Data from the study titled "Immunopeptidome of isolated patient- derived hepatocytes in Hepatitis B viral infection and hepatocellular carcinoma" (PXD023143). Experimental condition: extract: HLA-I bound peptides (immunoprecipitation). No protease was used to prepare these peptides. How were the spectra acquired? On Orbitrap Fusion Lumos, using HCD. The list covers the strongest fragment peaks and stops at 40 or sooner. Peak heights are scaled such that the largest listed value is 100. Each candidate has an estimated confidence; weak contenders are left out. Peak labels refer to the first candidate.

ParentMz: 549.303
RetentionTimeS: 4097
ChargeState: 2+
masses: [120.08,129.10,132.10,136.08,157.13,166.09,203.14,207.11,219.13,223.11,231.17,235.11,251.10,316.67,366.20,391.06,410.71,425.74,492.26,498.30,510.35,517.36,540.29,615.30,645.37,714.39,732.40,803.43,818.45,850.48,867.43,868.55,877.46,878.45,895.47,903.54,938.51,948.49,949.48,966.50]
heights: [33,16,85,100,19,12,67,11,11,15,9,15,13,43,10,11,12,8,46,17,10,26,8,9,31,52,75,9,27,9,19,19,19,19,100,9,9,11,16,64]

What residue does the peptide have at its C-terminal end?
That is leucine or isoleucine (L/I).

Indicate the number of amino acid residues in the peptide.
9 residues.

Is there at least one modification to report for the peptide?
No, none.

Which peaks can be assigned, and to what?
132.10 -> y(1)+ +I, 203.14 -> y(2)+ +A, 366.20 -> y(3)+ +Y, 498.30 -> b(4)+, 645.37 -> b(5)+ +F, 732.40 -> b(6)+ +S, 895.47 -> b(7)+ +Y, 966.50 -> b(8)+ +A, 714.39 -> b(6)-H2O+, 877.46 -> b(7)-H2O+, 878.45 -> b(7)-NH3+, 948.49 -> b(8)-H2O+, 949.48 -> b(8)-NH3+, 938.51 -> a(8)+, 207.11 -> internal-FS-CO, 223.11 -> internal-SY-CO, 235.11 -> internal-FS, 251.10 -> internal-SY, 120.08 -> immonium F, 136.08 -> immonium Y

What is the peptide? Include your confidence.
KQQLFSYAI, 99%

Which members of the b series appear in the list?
b4, b5, b6, b7 and b8.

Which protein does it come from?
ATP synthase F(0) complex subunit C1, mitochondrial (ATP5MC1, P05496), residues 104 to 112 (not unique: other genes encoding it, 2).

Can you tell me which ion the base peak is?
m/z 136.08 = immonium Y; the immonium ion of tyrosine.